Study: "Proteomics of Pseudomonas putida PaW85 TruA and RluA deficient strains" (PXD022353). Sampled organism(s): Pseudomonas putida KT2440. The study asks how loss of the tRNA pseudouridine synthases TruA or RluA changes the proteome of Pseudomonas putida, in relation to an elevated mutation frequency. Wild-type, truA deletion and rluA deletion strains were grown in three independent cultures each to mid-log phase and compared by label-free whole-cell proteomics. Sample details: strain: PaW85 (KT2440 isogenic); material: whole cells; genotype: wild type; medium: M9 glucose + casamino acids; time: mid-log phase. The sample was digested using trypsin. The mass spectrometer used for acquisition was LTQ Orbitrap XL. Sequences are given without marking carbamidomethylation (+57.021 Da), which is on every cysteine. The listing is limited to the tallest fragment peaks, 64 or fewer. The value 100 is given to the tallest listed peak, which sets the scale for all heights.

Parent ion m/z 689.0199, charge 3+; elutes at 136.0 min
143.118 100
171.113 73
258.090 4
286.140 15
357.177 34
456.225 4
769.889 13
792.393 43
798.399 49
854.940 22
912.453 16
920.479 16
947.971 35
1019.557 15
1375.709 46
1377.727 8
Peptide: AVADLGYPCVVKPVMSSSGK [90%]
Calculated monoisotopic mass: 2064.0384 Da
Share of listed intensity explained: 98%
From protein: Formate-dependent phosphoribosylglycinamide formyltransferase (purT, Q88MW1)
Neutral mass: 2064.038 Da
Residues whose order the peaks leave open: A1-V2, P8-V10, P13-K20
Ions assigned:
143.118 → a2
171.113 → b2
258.090 → PC internal
286.140 → VAD internal
357.177 → b4
456.225 → PCVV internal
769.889 → y14^2+
792.393 → y8
798.399 → y15^2+
854.940 → y16^2+
912.453 → y17^2+
920.479 → y9
947.971 → y18^2+
1019.557 → y10
1375.709 → y13